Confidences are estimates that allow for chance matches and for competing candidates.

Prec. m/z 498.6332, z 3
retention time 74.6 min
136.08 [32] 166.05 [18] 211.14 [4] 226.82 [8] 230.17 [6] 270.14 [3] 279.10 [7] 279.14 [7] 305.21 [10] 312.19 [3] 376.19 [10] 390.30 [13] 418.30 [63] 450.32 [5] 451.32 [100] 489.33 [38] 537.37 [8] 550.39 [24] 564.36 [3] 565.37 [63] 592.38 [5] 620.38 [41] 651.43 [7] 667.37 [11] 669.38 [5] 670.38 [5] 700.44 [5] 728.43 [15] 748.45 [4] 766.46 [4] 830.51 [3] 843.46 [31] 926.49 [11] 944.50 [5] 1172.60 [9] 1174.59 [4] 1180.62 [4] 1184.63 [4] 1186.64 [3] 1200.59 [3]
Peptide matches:
  [TMTpro]-LFYDTVK[TMTpro] [almost certain, 99%]
Modifications: a TMTpro tag on the N-terminus and a TMTpro tag on K7 | Calculated mass: 1492.8787 Da | Precursor error: -0.6 ppm | Explained intensity: 66% | Cleavages seen: 6 of 6 | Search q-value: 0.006 | Protein: succinate dehydrogenase (sdhA, Q6MRQ0) | Protein positions: 98-104 | Organism: Bdellovibrio bacteriovorus | Neutral mass: 1492.878 Da | Residues whose order the peaks leave open: none
Matched peaks: y_1 (451.32), y_2 (550.39), y_3 (651.43), y_4 (766.46), b_1 (418.30), b_2 (565.37), b_3 (728.43), b_4 (843.46), b_5 (944.50), y_4-H2O (748.45), b_5-H2O (926.49), a_1 (390.30), a_2 (537.37), a_3 (700.44), int YD (279.10), immonium Y (136.08), cleaved tag (305.21)

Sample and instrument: In terms of species, the sample is from Bdellovibrio bacteriovorus HD100. The proteins underwent trypsin digestion. For these measurements the instrument was Orbitrap Fusion Lumos.